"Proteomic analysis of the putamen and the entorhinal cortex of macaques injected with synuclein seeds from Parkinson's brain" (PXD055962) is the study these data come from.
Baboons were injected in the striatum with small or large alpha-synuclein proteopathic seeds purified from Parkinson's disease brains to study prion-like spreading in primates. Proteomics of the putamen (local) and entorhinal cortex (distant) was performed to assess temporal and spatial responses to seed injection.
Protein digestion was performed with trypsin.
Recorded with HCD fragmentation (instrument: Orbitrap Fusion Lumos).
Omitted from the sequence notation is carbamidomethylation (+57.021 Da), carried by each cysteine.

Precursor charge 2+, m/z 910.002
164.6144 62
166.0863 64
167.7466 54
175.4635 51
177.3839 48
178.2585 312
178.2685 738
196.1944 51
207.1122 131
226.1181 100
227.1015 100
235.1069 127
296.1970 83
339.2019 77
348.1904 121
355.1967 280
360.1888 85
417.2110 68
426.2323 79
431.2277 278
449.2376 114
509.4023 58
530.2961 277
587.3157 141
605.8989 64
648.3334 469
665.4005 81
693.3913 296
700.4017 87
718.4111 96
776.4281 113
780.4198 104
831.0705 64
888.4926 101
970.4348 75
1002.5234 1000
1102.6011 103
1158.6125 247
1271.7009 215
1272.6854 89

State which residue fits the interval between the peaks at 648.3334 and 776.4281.
The spacing of 128.0947 matches lysine (K), whose residue mass is 128.0950.

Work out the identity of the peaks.
166.0863 = y1; 648.3334 = y6; 776.4281 = y7; 1002.5234 = y9; 1158.6125 = y11; 1271.7009 = y12; 235.1069 = b2; 348.1904 = b3; 449.2376 = b4; 718.4111 = b7; 431.2277 = b4-H2O; 530.2961 = b5-H2O; 700.4017 = b7-H2O; 207.1122 = a2; 226.1181 = int PQ; 227.1015 = int PE; 339.2019 = int PQI; 355.1967 = int PEK; 426.2323 = int PQIS; 693.3913 = int PEKPQI

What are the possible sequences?
* AYLTVLGVPEKPQISGF (99%)